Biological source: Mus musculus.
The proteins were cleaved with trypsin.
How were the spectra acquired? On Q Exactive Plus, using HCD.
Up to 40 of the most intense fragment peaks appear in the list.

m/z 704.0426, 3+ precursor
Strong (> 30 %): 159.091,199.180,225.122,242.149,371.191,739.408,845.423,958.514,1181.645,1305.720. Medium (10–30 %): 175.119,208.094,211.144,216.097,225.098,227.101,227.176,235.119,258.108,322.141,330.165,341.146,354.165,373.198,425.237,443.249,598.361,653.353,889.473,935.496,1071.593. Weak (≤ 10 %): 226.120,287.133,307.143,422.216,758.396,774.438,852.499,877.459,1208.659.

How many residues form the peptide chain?
It contains 18 residues.

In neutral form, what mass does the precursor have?
2109.106 Da, which is the difference m/z − 1.00728 multiplied by 3.

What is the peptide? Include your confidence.
IQELSFSPHLLSC[+57.0215]PVINR
Certainty: firm, 99%
Could also be: none

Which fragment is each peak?
y1 at 175.119; int LL-CO at 199.180; b2-NH3 at 225.122; int LL at 227.176; int PH at 235.119; b2 at 242.149; int QE at 258.108; int SFS at 322.141; int ELS at 330.165; b3-NH3 at 354.165; b3 at 371.191; y5 at 598.361; y11(2+) at 653.353; y6 at 758.396; y7 at 845.423; y8 at 958.514; y9 at 1071.593; y10 at 1208.659; y11 at 1305.720